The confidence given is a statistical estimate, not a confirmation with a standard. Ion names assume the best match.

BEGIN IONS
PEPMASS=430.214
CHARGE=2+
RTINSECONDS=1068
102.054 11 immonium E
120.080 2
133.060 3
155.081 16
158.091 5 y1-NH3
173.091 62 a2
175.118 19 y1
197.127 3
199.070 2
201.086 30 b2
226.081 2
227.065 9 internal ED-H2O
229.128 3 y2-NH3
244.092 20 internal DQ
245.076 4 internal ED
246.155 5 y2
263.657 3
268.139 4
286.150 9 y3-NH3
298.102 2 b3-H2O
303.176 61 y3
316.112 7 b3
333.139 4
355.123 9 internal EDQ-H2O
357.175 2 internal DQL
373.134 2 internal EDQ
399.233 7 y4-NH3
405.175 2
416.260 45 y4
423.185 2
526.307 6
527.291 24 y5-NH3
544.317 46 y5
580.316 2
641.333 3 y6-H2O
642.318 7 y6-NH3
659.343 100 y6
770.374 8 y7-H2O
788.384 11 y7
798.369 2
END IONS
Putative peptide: AEDQLGAR
ID confidence: high
Other candidates: none found
Chemical formula: C34H58N12O14; Monoisotopic mass: 858.4195 Da; Share of listed intensity explained: 90%; Cleavages seen: 7 of 7; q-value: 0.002; Neutral mass: 858.413 Da; Specificity: one end was not made by the enzyme; Stretches of unproven order: none

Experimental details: Digest: trypsin. Recorded with HCD fragmentation (instrument: Orbitrap Fusion Lumos).